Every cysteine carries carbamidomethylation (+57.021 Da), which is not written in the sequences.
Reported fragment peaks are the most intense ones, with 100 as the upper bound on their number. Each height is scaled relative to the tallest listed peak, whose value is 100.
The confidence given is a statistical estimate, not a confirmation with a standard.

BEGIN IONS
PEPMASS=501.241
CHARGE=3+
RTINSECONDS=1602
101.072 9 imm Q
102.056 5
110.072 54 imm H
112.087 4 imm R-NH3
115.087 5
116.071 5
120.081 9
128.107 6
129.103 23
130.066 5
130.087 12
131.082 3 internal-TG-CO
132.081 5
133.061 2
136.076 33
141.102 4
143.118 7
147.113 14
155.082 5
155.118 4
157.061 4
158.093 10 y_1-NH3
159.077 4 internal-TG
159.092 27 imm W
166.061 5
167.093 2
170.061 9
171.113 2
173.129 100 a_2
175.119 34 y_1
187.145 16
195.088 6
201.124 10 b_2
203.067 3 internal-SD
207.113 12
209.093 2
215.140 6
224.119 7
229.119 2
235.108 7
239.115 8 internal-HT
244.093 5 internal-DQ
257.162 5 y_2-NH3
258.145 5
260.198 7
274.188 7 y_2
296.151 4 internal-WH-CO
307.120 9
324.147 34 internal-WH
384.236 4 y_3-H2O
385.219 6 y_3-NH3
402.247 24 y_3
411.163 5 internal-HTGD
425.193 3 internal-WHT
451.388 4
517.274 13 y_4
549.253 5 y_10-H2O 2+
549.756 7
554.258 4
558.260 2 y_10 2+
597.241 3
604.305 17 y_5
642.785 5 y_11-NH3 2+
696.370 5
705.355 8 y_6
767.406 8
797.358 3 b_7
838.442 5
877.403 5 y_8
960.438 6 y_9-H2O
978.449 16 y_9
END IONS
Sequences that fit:
1) SLWHTGDTSDQVR	almost certain, 99%
Modified residues: none
Elemental formula: C63H96N20O23
Theoretical neutral mass: 1500.6957 Da
Explained intensity: 61%
Cleavages seen: 10 of 12
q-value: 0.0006
Protein match: Thrombospondin-4 (THBS4, F7E0P3)
Observed mass: 1500.701 Da
Specificity: one end was not made by the enzyme

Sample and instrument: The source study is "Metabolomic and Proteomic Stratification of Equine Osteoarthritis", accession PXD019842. In terms of species, the sample is from Equus caballus. Conditions of this sample: material: synovial fluid; extract: native (no depletion). The protease here was trypsin. Acquisition was done on Q Exactive.